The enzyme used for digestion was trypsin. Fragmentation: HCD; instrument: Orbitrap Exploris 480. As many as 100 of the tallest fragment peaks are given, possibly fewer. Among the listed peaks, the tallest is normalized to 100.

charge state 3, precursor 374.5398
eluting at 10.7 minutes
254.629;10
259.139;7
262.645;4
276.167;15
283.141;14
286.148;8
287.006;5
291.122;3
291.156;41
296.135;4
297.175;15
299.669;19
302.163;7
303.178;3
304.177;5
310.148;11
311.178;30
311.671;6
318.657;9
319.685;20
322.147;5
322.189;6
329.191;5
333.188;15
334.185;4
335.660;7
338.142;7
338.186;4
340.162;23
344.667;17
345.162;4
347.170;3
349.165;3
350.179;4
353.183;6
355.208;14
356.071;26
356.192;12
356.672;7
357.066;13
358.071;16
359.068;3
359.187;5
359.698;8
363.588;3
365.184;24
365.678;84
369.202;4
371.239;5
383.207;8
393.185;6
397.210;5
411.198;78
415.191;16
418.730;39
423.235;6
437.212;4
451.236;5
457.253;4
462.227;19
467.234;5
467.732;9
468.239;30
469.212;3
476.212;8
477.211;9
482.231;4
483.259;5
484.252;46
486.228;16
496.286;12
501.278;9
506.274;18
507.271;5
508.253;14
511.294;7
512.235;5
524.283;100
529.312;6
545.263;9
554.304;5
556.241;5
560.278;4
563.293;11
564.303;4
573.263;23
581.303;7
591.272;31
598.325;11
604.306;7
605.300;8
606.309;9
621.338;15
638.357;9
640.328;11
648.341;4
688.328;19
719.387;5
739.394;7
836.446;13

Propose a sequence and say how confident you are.
#1 TTHALPQPTR	firm

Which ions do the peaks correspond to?
- y2 +TR, 276.167
- y4 +QP, 501.278
- y5 +P, 598.325
- y5(2+), 299.669
- b3 +TTH, 340.162
- b4 +A, 411.198
- b5 +L, 524.283
- b5(2+), 262.645
- b6 +P, 621.338
- y2-NH3, 259.139
- y3-H2O, 355.208
- y3-NH3, 356.192
- y4-NH3, 484.252
- y5-NH3, 581.303
- y5-NH3(2+), 291.156
- b4-H2O, 393.185
- b5-H2O, 506.274
- b6-H2O(2+), 302.163
- a4, 383.207
- a5, 496.286
- int HAL, 322.189
- int THAL, 423.235

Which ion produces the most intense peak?
The peak at m/z 524.283 is assigned to b5, which represents the first 5 residues (TTHAL), charge 1+.